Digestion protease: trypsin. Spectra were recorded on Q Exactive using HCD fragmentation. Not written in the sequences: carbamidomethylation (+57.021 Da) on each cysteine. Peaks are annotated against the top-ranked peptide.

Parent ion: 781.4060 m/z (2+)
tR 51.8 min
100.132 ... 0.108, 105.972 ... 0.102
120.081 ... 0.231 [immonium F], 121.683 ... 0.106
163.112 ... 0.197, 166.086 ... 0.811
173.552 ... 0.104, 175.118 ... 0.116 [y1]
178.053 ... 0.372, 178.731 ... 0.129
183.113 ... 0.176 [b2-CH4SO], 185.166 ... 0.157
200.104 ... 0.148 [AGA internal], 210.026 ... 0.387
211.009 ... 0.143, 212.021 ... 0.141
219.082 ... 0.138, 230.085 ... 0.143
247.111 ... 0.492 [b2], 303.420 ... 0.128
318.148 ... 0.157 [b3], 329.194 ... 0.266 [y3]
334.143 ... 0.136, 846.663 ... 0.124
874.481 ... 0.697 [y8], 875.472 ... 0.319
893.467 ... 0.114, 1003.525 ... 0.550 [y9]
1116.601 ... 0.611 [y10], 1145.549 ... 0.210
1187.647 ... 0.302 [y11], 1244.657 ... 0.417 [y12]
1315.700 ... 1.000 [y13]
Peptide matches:
1) VM(ox)AGALEGELFVGPR (70%)
2) VM(ox)AGALEGEIFVGPR (30%)
Leucine and isoleucine cannot be told apart here.
Observed mass: 1560.797 Da